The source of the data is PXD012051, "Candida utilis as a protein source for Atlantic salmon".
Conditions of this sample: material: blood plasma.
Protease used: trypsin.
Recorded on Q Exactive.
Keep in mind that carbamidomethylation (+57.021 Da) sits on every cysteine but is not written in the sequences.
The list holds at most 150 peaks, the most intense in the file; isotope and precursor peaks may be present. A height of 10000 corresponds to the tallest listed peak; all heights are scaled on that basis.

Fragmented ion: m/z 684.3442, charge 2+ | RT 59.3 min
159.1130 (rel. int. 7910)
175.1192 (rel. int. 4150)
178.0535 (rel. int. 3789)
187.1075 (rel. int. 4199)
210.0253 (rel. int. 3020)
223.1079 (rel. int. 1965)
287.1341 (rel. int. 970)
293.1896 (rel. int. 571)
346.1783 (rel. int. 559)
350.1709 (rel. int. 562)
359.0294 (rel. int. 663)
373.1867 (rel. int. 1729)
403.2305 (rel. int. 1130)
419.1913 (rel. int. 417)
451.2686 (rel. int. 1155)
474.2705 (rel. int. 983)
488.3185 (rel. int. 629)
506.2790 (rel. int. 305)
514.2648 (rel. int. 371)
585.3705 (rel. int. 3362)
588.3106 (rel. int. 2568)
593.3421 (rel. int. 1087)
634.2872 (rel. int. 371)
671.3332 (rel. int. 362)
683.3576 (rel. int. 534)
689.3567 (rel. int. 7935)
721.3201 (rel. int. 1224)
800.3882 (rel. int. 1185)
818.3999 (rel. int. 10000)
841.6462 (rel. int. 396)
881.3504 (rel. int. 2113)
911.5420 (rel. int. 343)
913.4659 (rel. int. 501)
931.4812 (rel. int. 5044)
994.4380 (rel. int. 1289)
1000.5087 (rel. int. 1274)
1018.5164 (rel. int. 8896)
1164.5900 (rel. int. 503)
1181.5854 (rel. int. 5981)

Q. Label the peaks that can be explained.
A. 175.1192 (y1 +R); 403.2305 (y3 +VE); 474.2705 (y4 +A); 588.3106 (y5 +N); 689.3567 (y6 +T); 818.3999 (y7 +E); 931.4812 (y8 +L); 1018.5164 (y9 +S); 1181.5854 (y10 +Y); 187.1075 (b2 +SV); 350.1709 (b3 +Y); 287.1341 (y2-17); 800.3882 (y7-18); 913.4659 (y8-18); 1000.5087 (y9-18); 419.1913 (b4-18); 159.1130 (a2)

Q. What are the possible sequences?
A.
* SVYSLETNAVER: secure